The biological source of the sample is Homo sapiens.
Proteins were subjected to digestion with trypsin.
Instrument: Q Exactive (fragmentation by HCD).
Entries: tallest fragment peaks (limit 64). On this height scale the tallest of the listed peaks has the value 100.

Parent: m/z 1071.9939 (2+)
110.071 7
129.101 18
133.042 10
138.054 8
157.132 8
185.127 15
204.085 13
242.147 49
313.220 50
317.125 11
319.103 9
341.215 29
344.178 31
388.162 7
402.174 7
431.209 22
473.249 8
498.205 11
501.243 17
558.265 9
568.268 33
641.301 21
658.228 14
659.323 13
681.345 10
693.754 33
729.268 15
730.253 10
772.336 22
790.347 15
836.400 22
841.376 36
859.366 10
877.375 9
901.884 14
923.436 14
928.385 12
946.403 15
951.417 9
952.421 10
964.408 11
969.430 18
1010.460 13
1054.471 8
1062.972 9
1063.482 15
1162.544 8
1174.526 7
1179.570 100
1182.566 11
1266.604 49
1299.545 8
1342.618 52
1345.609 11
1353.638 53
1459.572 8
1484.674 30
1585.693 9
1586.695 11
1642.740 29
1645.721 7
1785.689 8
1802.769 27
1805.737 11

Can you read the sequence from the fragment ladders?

The precursor's neutral mass is 2141.973 Da, given m/z 1071.9939 and charge 2+.

From a start of water plus a proton (19.018), the y ions read from the C-terminal end:
y? 344.178: +325.160 = an unassigned stretch
y? 431.209: +87.031 = S
y? 568.268: +137.059 = H
y? 681.345: +113.077 = L/I
y? 841.376: +160.031 = C(+57.02)
y? 969.430: +128.054 = Q
y? 1179.570: +210.140 = perhaps L/I + P (order unknown)
y? 1266.604: +87.034 = S
y? 1353.638: +87.034 = S
y? 1484.674: +131.036 = M
y? 1642.740: +158.066 = perhaps A + S, or G + T (order unknown)
y? 1802.769: +160.029 = C(+57.02)
The whole peptide (MH+) lies 340.21 above the last y ion, matching an unassigned stretch

Start at 1.007 (a proton) and follow the b series from the N-terminus:
b2 185.127: +184.120 = perhaps A + L/I (order unknown)
b3 242.147: +57.020 = G
b4 341.215: +99.068 = V
b5 501.243: +160.028 = C(+57.02)
b6 558.265: +57.022 = G
b8 790.347: +232.082 = perhaps M + T (order unknown)
b9 877.375: +87.028 = S
b10 964.408: +87.033 = S

Given the precursor mass, the b ion at 558.265 and the y ion at 1484.674 break bonds that are 101.05 apart: T

From these steps alone: [184.120 Da]GVC[Carbamidomethyl]GTMSS[210.140 Da]QC[Carbamidomethyl]LHS[325.160 Da]. I and L are not distinguished.

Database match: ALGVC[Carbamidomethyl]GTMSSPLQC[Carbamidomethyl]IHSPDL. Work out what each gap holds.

AL accounts for the 184.120 gap (calc. 184.121).
PL accounts for the 210.140 gap (calc. 210.137).
PDL accounts for the 325.160 gap (calc. 325.164).
The peptide's calculated mass is 2141.991 Da.

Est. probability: 0.99
Fragment annotation: 110.071 -> H immonium, 133.042 -> C(cam) immonium, 157.132 -> a2, 185.127 -> b2, 242.147 -> b3, 313.220 -> a4, 317.125 -> GVC[Carbamidomethyl] internal, 319.103 -> C[Carbamidomethyl]GT internal, 341.215 -> b4, 344.178 -> y3, 402.174 -> LQC[Carbamidomethyl] internal, 431.209 -> y4, 473.249 -> a5, 498.205 -> C[Carbamidomethyl]IHS internal, 501.243 -> b5, 558.265 -> b6, 568.268 -> y5, 641.301 -> b7-H2O, 681.345 -> y6, 772.336 -> b8-H2O, 790.347 -> b8, 841.376 -> y7, 859.366 -> b9-H2O, 877.375 -> b9, 901.884 -> y16++, 946.403 -> b10-H2O, 951.417 -> y17++, 964.408 -> b10, 969.430 -> y8, 1063.482 -> p-NH3++, 1162.544 -> y10-NH3, 1179.570 -> y10, 1266.604 -> y11, 1353.638 -> y12, 1484.674 -> y13, 1642.740 -> y15, 1802.769 -> y16